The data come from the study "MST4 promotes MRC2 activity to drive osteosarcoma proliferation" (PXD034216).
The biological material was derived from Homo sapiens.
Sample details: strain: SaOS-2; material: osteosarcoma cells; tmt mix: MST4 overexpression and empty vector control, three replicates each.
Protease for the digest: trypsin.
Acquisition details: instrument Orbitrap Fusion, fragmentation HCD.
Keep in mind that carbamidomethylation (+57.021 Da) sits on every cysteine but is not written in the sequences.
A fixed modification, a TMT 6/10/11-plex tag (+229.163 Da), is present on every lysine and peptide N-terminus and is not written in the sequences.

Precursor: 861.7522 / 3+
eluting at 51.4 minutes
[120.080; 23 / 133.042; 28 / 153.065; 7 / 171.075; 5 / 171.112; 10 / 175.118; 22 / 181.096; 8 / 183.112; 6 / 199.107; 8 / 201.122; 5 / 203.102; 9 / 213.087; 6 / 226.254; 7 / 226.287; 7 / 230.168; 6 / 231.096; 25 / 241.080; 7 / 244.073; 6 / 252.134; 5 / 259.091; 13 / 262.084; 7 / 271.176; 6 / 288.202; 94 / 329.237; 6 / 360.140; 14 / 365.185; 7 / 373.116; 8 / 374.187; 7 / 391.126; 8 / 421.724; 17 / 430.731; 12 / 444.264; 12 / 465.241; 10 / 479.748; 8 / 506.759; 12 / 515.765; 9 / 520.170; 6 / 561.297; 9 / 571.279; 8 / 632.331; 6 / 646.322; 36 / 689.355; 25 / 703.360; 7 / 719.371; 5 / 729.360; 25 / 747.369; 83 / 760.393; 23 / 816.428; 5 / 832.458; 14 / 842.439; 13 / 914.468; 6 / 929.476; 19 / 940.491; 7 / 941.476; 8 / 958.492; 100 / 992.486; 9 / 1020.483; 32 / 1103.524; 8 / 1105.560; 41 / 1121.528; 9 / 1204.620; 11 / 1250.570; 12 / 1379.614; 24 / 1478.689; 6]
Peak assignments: F immonium = 120.08 | C(cam) immonium = 133.04 | internal PT-CO = 171.11 | y1 = 175.12 | internal PT-H2O = 181.10 | internal PT = 199.11 | internal TE-CO = 203.10 | internal TE-H2O = 213.09 | cleaved tag = 230.17 | internal TE = 231.10 | internal EE-H2O = 241.08 | internal CT-H2O = 244.07 | internal EE = 259.09 | internal CT = 262.08 | y2-NH3 = 271.18 | y2 = 288.20 | b1 = 329.24 | internal TEE = 360.14 | internal CTE-H2O = 373.12 | internal CTE = 391.13 | b2 = 444.26 | y10++ = 479.75 | internal CTEE = 520.17 | y5 = 561.30 | y6 = 632.33 | b4 = 646.32 | y7 = 689.36 | a5 = 719.37 | b5-H2O = 729.36 | b5 = 747.37 | y8 = 760.39 | b6-H2O = 842.44 | y10 = 958.49 | a7 = 992.49 | b7 = 1020.48 | b8-H2O = 1103.52 | y11 = 1105.56 | b8 = 1121.53 | y12 = 1204.62 | b9 = 1250.57 | b10 = 1379.61 | b11 = 1478.69
Proposed peptide: VDSDTLCTEEVFPTAGAGTDLR (0.99)
PTMs: only the fixed ones
Chemical formula: C106[13C]4H176N27[15N]O41S
Precursor mass error: -1.0 ppm
Backbone bonds with an ion: 16 of 21
Measured neutral mass: 2582.235 Da